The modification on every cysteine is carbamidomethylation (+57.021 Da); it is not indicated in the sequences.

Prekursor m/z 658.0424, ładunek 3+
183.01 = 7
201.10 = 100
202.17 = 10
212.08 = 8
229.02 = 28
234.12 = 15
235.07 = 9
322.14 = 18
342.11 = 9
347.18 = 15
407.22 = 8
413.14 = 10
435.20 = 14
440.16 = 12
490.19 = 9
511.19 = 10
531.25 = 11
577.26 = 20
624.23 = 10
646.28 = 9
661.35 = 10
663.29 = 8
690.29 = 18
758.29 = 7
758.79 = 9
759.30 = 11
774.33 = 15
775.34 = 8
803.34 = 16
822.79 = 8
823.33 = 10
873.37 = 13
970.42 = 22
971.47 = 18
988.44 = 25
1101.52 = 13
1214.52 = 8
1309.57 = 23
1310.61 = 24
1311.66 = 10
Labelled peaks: y2+ +SK 234.12 | y3+ +L 347.18 | y5+ +AI 531.25 | y6+ +D 646.28 | y7+ +L 759.30 | y8+ +N 873.37 | y9+ +P 970.42 | y12+ +PEI 1309.57 | b2+ +DL 229.02 | b3+ +L 342.11 | b4+ +A 413.14 | b6+ +IH 663.29 | b2-NH3+ 212.08 | a2+ 201.10
Plausible peptides:
1) DLLAIHPEIPNLDAILSK (99%)
Chemical formula: C90H150N22O27
Theoretical neutral mass: 1971.1041 Da
Mass error: +0.7 ppm
Share of listed intensity explained: 46%
From protein: Acireductone dioxygenase (mtnD, Q111G3)
Organism: Trichodesmium erythraeum
Precursor neutral mass: 1971.105 Da

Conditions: The sample derives from Trichodesmium erythraeum IMS101. Experimental condition: strain: IMS101. The peptides come from proteins digested with trypsin. The peptides were measured on Orbitrap Fusion. MS2 resolution: low (0.5 m/z tolerance).